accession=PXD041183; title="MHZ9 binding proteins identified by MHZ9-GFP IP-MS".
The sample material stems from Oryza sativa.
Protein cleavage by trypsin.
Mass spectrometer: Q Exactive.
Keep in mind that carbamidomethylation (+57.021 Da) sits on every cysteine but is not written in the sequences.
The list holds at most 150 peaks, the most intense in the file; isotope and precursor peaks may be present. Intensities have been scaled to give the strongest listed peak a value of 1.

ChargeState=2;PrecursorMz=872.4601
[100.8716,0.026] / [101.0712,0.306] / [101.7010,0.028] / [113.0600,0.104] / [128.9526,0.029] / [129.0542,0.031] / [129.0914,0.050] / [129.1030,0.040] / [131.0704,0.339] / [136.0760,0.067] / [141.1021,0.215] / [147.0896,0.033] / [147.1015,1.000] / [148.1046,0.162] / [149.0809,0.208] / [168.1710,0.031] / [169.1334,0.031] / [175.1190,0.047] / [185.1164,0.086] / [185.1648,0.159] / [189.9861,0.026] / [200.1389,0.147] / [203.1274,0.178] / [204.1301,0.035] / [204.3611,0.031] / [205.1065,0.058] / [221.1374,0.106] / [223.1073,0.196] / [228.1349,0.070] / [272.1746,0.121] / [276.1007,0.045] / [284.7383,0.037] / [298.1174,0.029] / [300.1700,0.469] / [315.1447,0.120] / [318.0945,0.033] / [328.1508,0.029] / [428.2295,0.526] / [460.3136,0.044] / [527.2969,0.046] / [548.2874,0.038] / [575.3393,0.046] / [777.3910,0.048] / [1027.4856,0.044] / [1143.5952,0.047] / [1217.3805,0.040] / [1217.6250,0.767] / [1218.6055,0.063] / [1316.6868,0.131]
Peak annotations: 460.31: y4, 575.34: y5 +D, 777.39: y7 +SD, 1217.63: y11, 1316.69: y12 +V, 300.17: b2 +LW, 428.23: b3 +Q, 527.30: b4 +V, 129.10: y1-H2O, 272.17: a2, 318.09: internal SDD, 328.15: internal PET, 101.07: Imm-Q
What it could be:
1. LWQVPETLSDDVLTK: probable
PTMs: none
Intensity explained: 40%
From protein: NAD(P)H dehydrogenase (quinone) (Os08g0139200, B9FZ00)
Residues: 37-51
Neutral mass: 1742.906 Da
Residues the ladder does not order: L1-W2, P5-L8, S9-D10, V12-K15